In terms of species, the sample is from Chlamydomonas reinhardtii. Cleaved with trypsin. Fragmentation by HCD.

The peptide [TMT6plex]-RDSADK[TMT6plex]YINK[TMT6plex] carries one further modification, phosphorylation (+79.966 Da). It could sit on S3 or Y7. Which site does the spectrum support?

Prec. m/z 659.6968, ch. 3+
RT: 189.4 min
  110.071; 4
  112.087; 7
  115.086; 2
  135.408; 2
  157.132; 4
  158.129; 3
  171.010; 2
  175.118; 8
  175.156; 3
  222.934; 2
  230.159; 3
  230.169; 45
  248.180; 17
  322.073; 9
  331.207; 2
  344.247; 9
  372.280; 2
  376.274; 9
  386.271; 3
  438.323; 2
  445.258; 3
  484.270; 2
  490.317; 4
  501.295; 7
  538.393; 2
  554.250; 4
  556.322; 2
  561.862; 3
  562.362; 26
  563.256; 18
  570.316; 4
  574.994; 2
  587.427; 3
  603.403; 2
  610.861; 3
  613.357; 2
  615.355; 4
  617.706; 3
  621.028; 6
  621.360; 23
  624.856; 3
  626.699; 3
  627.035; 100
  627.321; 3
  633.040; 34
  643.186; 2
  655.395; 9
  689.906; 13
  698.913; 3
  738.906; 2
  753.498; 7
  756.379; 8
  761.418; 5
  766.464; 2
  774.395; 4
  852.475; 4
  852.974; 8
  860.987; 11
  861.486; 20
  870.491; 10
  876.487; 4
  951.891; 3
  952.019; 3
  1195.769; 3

The site of modification is S3; the peptide is [TMT6plex]-RDS[Phospho]ADK[TMT6plex]YINK[TMT6plex]. There is a fit between y5²⁺ at 562.362, y7²⁺ at 655.395 and y4 at 766.464 and S3, and none between y5²⁺ at 562.362, y7²⁺ at 655.395 and y4 at 766.464 and Y7.

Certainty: secure
Assigned peaks:
  376.274 y1
  490.317 y2
  603.403 y3
  766.464 y4
  562.362 y5²⁺
  655.395 y7²⁺
  386.271 b1
  501.295 b2
  689.906 y8-H3PO4²⁺
  484.270 b2-NH3
  570.316 b3-H3PO4
  756.379 b5-H3PO4
  627.035 precursor-H3PO4³⁺
  112.087 immonium R-NH3
  230.169 whole tag